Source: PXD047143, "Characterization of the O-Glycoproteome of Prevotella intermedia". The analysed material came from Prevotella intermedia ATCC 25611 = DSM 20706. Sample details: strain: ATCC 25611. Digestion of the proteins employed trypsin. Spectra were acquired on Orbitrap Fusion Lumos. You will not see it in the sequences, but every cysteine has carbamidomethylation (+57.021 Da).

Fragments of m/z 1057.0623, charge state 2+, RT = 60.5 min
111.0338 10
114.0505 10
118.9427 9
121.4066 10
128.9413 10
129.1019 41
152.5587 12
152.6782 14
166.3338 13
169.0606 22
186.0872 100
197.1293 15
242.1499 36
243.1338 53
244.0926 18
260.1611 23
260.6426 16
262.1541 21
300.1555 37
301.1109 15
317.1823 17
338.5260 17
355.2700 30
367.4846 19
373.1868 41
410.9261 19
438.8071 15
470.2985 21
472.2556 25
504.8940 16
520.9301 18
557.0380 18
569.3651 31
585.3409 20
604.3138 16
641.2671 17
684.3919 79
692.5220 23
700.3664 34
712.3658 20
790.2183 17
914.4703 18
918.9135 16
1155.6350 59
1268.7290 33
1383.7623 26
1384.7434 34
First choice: KILDVDPFQVLDQEGVGQL
P(correct): 99%
PTMs: none | Molecular formula: C95H153N23O31 | Monoisotopic mass: 2112.1103 Da | Mass error: -0.1 ppm | Explained intensity: 49% | Bond coverage: 9 of 18 | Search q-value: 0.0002 | Observed mass: 2112.110 Da | Termini: one end was not made by the enzyme
Assigned peaks: b6 (684.3919), b10 (1155.6350), y2-NH3 (243.1338), internal PFQ (373.1868), y3-NH3 (300.1555), y2-H2O (242.1499), internal PFQVLD (700.3664), b11 (1268.7290), b5 (569.3651), b3 (355.2700), b12 (1383.7623), internal PFQV (472.2556), y2 (260.1611), b4 (470.2985), y7-H2O (712.3658), internal PFQVL (585.3409), y3 (317.1823)